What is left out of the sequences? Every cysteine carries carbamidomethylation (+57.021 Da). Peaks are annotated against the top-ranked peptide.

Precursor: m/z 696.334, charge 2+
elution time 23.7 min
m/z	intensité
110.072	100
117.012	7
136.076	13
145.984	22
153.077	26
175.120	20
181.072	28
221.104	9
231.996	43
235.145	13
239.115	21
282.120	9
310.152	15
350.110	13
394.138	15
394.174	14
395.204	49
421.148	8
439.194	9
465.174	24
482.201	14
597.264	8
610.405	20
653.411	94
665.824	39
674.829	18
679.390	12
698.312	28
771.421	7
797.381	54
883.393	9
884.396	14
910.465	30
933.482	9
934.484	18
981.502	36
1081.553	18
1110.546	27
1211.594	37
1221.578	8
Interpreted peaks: 175.120: y1 | 395.204: y3 | 597.264: y5 | 698.312: y6 | 797.381: y7 | 910.465: y8 | 981.502: y9 | 1110.546: y10 | 1211.594: y11 | 181.072: b1 | 282.120: b2 | 482.201: b4 | 153.077: a1 | 110.072: Imm-H | 136.076: Imm-Y
Peptide call: (carb)-HTEAIVTSDYGR
Confidence: strong
Formula: C58H90N18O22 | Monoisotopic mass: 1390.6477 Da | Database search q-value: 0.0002 | From protein: Gamma-glutamyl phosphate reductase (proA, A0A0S4KTQ8) | Position in protein: 355-366 | Observed mass: 1390.653 Da

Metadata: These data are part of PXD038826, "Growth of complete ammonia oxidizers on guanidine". Species sampled: Candidatus Nitrospira inopinata. Cells lysed in urea/thiourea, reduced with DTT, alkylated with iodoacetamide, trypsin digested, desalted on C18 ZipTips; nanoLC-MS on Q Exactive HF, Orbitrap MS 350-1550 m/z at 120,000 resolution. Digestion protease: trypsin. The measurements used Q Exactive HF as the mass spectrometer and HCD for fragmentation.